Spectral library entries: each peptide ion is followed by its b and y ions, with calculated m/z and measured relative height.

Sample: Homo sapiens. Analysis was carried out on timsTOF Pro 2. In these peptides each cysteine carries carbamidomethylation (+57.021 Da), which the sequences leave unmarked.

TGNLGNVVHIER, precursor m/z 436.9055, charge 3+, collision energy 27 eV
273.119 (49) [b3] 304.162 (66) [y2]
376.724 (23) [y6(2+)] 386.203 (40) [b4]
417.246 (73) [y3] 433.746 (54) [y7(2+)]
462.257 (48) [y8(2+)] 518.799 (67) [y9(2+)]
554.305 (100) [y4] 575.820 (45) [y10(2+)]
604.331 (61) [y11(2+)] 653.373 (98) [y5]
752.441 (48) [y6] 866.484 (25) [y7]
923.506 (49) [y8]

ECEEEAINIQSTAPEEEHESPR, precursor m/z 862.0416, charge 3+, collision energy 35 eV
677.208 (43) [b5] 684.805 (21) [y12(2+)]
748.245 (51) [b6] 754.348 (75) [y6]
805.376 (93) [y14(2+)] 861.329 (29) [b7]
862.398 (100) [y15(2+)] 883.390 (19) [y7]
954.458 (78) [y17(2+)] 1018.980 (76) [y18(2+)]
1109.486 (73) [y9]

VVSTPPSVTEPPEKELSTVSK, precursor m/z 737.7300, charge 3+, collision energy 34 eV
199.144 (43) [b2] 286.176 (51) [b3]
333.213 (49) [y3] 387.224 (22) [b4]
521.293 (66) [y5] 607.835 (67) [y11(2+)]
634.377 (13) [y6] 815.930 (62) [y15(2+)]
864.457 (55) [y16(2+)] 912.983 (86) [y17(2+)]
963.507 (45) [y18(2+)] 1007.023 (100) [y19(2+)]
1056.557 (37) [y20(2+)] 1117.610 (8) [y10]
1214.663 (38) [y11]